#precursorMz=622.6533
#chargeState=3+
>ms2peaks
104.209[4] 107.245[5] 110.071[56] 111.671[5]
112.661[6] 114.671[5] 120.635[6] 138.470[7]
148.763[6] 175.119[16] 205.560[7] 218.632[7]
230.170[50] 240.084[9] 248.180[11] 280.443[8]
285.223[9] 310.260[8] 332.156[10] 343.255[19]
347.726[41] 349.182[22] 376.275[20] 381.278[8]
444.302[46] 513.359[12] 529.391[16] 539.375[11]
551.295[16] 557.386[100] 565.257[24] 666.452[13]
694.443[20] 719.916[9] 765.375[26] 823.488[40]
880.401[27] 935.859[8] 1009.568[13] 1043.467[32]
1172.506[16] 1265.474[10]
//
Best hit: [+229.1629]-ITIHEYDSITDSSR, 99%
Molecular formula: C77[13C]4H129N20[15N]O29; Cleavages seen: 10 of 13; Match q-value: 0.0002; Source protein: Inositol 1,4,5-trisphosphate receptor (ITPR2, A0A8C0TCJ6); Location: 811-824; Organism: Canis lupus
Identified fragments: 110.071 = immonium H, 175.119 = y1, 230.170 = tag ion, 332.156 = y3-NH3, 343.255 = b1, 347.726 = b4++, 349.182 = y3, 444.302 = b2, 529.391 = a3, 539.375 = b3-H2O, 551.295 = b7++, 557.386 = b3, 565.257 = y5, 666.452 = a4, 694.443 = b4, 765.375 = y7, 823.488 = b5, 880.401 = y8, 1043.467 = y9, 1172.506 = y10

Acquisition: Taxonomy: Canis lupus familiaris. The sample: strain: MDCK-II. Proteins were subjected to digestion with trypsin. MS used: Orbitrap Fusion Lumos.